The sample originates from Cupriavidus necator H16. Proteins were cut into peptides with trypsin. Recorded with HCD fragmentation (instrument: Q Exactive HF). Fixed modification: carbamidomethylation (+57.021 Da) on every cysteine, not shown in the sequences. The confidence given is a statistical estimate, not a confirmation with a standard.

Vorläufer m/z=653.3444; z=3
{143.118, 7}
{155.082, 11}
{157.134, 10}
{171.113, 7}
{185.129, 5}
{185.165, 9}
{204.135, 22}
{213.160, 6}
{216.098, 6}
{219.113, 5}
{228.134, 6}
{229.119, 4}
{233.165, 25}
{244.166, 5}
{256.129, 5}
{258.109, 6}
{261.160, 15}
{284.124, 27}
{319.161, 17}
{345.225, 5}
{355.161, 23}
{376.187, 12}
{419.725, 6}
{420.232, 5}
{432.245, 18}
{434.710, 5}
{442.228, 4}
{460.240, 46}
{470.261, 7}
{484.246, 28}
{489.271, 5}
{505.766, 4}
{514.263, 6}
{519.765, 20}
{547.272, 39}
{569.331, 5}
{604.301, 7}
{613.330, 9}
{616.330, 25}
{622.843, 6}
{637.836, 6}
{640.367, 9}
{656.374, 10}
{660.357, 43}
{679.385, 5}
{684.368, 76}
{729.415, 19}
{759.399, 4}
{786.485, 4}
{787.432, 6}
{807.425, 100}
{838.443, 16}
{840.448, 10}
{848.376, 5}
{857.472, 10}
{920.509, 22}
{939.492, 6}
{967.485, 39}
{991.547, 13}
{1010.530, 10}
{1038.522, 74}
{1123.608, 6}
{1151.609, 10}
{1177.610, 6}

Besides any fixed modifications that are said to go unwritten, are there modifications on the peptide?
No reportable modification.

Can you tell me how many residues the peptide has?
It has 18 residues.

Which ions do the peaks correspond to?
204.135: y2
319.161: y3
432.245: y4
547.272: y5
660.357: y6
807.425: y7
920.509: y8
991.547: y9
1177.610: y11
637.836: y12++
514.263: b4
613.330: b5
684.368: b6
838.443: b8
419.725: b8++
967.485: b9
484.246: b9++
1038.522: b10
519.765: b10++
1151.609: b11
656.374: a6
939.492: a9
1010.530: a10
1123.608: a11
143.118: internal VA-CO
155.082: internal PG
157.134: internal AI-CO
171.113: internal VA
185.129: internal AI
229.119: internal ID
233.165: internal IF-CO
258.109: internal GEA
261.160: internal IF
284.124: internal PGE
355.161: internal APGE
376.187: internal FID
489.271: internal IFID

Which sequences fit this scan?
LERDVAPGEAIFIDLDGK (confident, 99%)

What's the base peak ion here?
Ion y7 is the peak at m/z 807.425: the last 7 residues (FIDLDGK), charge 1+.

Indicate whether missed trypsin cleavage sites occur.
1, C-terminal to R3.